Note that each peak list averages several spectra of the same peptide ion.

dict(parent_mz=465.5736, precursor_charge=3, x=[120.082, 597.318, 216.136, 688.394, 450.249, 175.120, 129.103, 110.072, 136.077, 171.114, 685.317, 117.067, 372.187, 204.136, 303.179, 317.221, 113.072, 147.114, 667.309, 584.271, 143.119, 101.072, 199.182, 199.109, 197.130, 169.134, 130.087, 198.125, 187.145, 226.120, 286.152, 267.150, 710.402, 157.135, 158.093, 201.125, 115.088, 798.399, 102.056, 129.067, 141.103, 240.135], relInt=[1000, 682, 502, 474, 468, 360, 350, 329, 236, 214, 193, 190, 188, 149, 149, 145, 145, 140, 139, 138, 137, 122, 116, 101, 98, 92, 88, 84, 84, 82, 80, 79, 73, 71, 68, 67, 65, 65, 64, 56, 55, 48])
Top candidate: KQDPDTLFFQR
Confidence in the match: very strong
Modifications: none
Theoretical neutral mass: 1393.6990 Da
Backbone bonds with an ion: 7 of 10
From protein: Ubiquinone biosynthesis accessory factor UbiT (ubiT, P64599)
Organism: Escherichia coli
Interpreted peaks: 101.072 [imm Q]; 120.082 [b2-H2O++]; 158.093 [y1-NH3]; 175.120 [y1]; 226.120 [b4-H2O++]; 240.135 [b2-NH3]; 286.152 [y2-NH3]; 303.179 [y2]; 372.187 [b3]; 450.249 [y3]; 584.271 [b5]; 597.318 [y4]; 667.309 [b6-H2O]; 685.317 [b6]; 710.402 [y5]; 798.399 [b7]

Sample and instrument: Source species: Escherichia coli. For these spectra the fragmentation method was HCD.